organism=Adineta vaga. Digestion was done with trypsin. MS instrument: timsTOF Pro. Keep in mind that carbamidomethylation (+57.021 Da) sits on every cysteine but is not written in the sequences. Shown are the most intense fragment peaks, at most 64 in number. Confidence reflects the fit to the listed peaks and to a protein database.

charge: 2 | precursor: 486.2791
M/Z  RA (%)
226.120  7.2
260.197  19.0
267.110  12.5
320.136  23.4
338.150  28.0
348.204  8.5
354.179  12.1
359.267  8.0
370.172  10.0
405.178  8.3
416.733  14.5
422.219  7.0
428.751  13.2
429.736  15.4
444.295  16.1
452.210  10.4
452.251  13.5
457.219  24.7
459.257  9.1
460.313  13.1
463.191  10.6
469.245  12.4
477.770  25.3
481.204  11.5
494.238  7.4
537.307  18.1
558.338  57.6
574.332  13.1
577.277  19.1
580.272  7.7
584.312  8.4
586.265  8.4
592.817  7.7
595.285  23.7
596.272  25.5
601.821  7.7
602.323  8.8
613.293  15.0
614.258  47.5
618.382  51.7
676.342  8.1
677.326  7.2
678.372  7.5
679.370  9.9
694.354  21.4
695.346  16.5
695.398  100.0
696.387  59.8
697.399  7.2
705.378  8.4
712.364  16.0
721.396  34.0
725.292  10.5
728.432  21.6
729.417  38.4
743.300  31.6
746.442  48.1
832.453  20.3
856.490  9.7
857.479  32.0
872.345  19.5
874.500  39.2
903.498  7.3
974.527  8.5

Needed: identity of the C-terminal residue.
Residue: lysine (K).

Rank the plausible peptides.
* PQQGTTVLK [99%]

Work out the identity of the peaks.
ion	m/z
b2	226.12
y2	260.20
b3	354.18
y3	359.27
y8-H2O^2	428.75
y4	460.31
parent-NH3^2	477.77
b5-H2O	494.24
b6-H2O	595.29
b6-NH3	596.27
b6	613.29
y6	618.38
b7-H2O	694.35
b7	712.36
y7-H2O	728.43
y7-NH3	729.42
y7	746.44
y8-H2O	856.49
y8-NH3	857.48
y8	874.50